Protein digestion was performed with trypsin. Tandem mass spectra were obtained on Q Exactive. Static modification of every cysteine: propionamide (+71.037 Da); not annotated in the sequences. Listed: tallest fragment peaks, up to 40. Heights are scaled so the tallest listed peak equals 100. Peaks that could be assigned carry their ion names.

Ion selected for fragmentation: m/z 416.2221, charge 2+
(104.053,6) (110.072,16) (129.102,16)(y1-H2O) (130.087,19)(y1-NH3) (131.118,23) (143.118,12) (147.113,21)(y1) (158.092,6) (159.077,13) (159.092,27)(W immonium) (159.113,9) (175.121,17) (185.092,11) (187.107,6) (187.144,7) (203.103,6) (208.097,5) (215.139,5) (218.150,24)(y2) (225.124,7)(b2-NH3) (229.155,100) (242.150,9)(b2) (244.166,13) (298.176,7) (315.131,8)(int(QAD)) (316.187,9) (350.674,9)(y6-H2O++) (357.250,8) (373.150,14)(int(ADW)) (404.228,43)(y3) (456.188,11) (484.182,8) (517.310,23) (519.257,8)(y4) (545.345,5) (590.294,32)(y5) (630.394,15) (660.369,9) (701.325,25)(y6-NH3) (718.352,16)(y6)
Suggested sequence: IQADWAK
P(correct): 99%
Also possible: none close
Elemental formula: C38H58N10O11 | Monoisotopic mass: 830.4287 Da | Error: +1.2 ppm | Share of listed intensity explained: 44% | Cleavages seen: 6 of 6 | Measured neutral mass: 830.430 Da | Cleavage: one end was not made by the enzyme